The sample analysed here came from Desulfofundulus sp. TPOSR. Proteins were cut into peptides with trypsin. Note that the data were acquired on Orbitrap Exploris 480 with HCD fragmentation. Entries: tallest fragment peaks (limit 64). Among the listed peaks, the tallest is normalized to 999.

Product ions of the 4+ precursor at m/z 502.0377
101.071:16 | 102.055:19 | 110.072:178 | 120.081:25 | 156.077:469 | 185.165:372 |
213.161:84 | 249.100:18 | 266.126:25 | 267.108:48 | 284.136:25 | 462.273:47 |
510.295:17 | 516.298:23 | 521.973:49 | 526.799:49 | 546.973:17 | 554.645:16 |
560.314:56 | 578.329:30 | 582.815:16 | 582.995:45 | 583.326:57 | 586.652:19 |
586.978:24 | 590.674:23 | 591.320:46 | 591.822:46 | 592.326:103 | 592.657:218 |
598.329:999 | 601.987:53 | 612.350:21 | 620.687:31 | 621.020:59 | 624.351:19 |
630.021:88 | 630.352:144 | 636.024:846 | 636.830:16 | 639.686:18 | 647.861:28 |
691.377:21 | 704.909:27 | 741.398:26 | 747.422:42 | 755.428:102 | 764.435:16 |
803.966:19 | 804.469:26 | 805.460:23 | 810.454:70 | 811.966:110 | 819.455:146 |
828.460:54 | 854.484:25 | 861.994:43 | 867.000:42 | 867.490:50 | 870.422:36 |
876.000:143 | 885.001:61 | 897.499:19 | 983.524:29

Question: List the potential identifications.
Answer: VLNDRLLEELERLKQH (very strong)

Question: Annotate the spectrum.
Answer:
y1 156.077
y2 284.136
y6 810.454
y7^2+ 462.273
y8^2+ 526.799
y9^2+ 591.320
y10^2+ 647.861
y12^3+ 521.973
y13^3+ 560.314
y15^3+ 636.024
b2 213.161
b5 598.329
y2-H2O 266.126
y2-NH3 267.108
a2 185.165
imm. Q 101.071
imm. E 102.055
imm. H 110.072
y9^2+ 13C 591.822

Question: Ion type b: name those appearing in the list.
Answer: b2 and b5.

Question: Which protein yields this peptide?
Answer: Global transcriptional regulator CodY (codY, A0A6N7IMU7, Desulfofundulus thermobenzoicus), residues 246 to 261; the same sequence is also encoded elsewhere (other genes: 1).